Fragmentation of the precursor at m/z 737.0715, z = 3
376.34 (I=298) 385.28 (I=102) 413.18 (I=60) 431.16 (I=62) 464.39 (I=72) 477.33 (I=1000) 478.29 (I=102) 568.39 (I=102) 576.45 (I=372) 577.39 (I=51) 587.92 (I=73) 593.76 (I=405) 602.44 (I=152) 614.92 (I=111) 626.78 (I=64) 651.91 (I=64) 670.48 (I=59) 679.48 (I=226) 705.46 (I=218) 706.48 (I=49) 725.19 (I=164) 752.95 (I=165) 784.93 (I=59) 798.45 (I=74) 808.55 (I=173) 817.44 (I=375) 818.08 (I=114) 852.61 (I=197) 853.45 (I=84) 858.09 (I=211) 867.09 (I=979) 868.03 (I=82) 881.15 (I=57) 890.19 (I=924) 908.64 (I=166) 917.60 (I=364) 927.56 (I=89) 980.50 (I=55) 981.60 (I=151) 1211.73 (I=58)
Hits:
- ESDVPLK(tmt)TEEFEVTK(tmt), very strong, 99%
Mods: a TMT 6/10/11-plex tag on K7 and a TMT 6/10/11-plex tag on K15
Molecular formula: C93[13C]8H163N19[15N]2O33
Monoisotopic mass: 2208.1931 Da
Mass error: -0.2 ppm
Matched intensity: 86%
Cleavages seen: 10 of 14
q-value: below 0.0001
Source protein: Myeloid-derived growth factor (MYDGF, Q969H8)
Residues: 131-145
Species: Homo sapiens
Neutral mass: 2208.193 Da
Peak assignments:
* 376.34 = y1
* 477.33 = y2
* 576.45 = y3
* 705.46 = y4
* 852.61 = y5
* 981.60 = y6
* 1211.73 = y8
* 784.93 = y9(2+)
* 890.19 = y11(2+)
* 593.76 = y11(3+)
* 626.78 = y12(3+)
* 431.16 = b4
* 614.92 = b9(2+)
* 679.48 = b10(2+)
* 752.95 = b11(2+)
* 817.44 = b12(2+)
* 867.09 = b13(2+)
* 917.60 = b14(2+)
* 881.15 = y11-18(2+)
* 413.18 = b4-18
* 670.48 = b10-18(2+)
* 808.55 = b12-18(2+)
* 858.09 = b13-18(2+)
* 908.64 = b14-18(2+)
* 478.29 = y2 iso1
* 577.39 = y3 iso1
* 706.48 = y4 iso1
* 853.45 = y5 iso1

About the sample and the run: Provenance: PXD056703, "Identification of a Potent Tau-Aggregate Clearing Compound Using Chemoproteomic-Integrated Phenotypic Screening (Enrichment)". Species sampled: Homo sapiens. The sample: strain: SH-SY5Y; material: cell lysate; extract: streptavidin enrichment of probe-labelled proteins. Protein digestion was performed with trypsin. Peptides were fragmented with CID and the spectra were recorded on Orbitrap Fusion Lumos. Fragment tolerance: 0.5 m/z.